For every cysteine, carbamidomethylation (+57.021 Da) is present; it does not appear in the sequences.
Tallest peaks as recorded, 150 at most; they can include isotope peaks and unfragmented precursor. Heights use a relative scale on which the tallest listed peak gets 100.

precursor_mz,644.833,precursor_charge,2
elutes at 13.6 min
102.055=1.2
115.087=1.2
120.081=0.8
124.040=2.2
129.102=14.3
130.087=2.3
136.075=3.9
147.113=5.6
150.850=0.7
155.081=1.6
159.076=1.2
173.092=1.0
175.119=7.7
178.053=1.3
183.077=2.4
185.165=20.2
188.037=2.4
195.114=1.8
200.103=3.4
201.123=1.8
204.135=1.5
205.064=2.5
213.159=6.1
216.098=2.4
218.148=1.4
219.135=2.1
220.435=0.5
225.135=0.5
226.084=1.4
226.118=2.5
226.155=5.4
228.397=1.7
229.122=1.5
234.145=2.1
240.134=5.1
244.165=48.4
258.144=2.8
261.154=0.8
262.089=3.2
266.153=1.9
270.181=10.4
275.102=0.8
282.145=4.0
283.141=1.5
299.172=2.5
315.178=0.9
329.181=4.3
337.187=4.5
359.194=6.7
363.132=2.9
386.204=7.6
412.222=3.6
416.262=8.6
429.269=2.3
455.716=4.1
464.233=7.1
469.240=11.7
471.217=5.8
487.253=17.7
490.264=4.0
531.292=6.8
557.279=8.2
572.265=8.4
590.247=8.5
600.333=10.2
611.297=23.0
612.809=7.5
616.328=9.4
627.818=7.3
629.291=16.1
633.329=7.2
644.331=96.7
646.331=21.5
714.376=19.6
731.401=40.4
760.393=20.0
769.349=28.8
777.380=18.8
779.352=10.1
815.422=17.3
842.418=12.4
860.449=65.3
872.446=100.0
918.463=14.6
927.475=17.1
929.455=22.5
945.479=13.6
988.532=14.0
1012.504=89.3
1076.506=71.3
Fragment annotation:
y1-H2O	129.10
y1-NH3	130.09
y1	147.11
a2	185.17
b2	213.16
y2-H2O	226.16
y2	244.17
b3	270.18
internal TNI	329.18
y3	359.19
internal GM[+15.9949]GT	363.13
internal GTNI	386.20
y4-H2O	469.24
internal NIQD	471.22
y4	487.25
b6-H2O	557.28
y5	600.33
y6	714.38
y7	815.42
y8	872.45
y10-CH4SO	1012.50
y10	1076.51
First choice: VLGM[+15.9949]GTNIQDPK
Assignment confidence: secure, 99%
Competing matches: -
Elemental formula: C54H93N15O19S
Calculated monoisotopic mass: 1287.6493 Da
Explained intensity: 45%
Backbone bonds with an ion: 10 of 11
Observed mass: 1287.651 Da

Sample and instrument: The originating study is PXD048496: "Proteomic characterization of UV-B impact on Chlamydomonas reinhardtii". The origin of the sample is Chlamydomonas reinhardtii. Protease used: trypsin. The instrument in this experiment was Q Exactive HF.